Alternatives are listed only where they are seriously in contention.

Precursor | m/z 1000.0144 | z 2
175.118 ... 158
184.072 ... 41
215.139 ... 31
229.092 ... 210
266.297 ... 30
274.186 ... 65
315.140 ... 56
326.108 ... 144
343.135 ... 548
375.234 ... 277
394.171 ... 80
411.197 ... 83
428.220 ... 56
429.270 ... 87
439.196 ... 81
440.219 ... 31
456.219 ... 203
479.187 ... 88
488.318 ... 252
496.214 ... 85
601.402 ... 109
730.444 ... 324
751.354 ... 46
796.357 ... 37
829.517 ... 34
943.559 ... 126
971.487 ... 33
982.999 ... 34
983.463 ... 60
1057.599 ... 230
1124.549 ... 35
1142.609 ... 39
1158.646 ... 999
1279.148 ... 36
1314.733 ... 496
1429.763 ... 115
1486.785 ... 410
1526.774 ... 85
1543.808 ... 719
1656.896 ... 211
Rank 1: [+57.0215]-GNNLGGDGVTNNVEILTVR
Certainty: 30%
Neutral mass: 1998.014 Da
Assignments:
y1: 175.118
internal LT: 215.139
b2: 229.092
y2: 274.186
a3: 315.140
b3-NH3: 326.108
b3: 343.135
y3: 375.234
b4-NH3: 439.196
b4: 456.219
y4: 488.318
b5-NH3: 496.214
y5: 601.402
y6: 730.444
y7: 829.517
y8: 943.559
y9: 1057.599
y10: 1158.646
y12: 1314.733
y13: 1429.763
y14: 1486.785
y15-NH3: 1526.774
y15: 1543.808
y16: 1656.896

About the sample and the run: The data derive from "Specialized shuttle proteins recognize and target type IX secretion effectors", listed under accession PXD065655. The sample was prepared from Flavobacterium johnsoniae. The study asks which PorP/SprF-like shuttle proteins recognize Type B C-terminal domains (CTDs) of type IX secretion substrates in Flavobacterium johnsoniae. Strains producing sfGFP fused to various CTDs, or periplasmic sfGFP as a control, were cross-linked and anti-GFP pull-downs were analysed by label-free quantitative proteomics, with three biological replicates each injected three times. Digestion enzyme: trypsin. MS/MS acquired on Q Exactive Plus. Peaks come from MaxQuant's processed lists, in which most multiply charged fragments are given as 1+.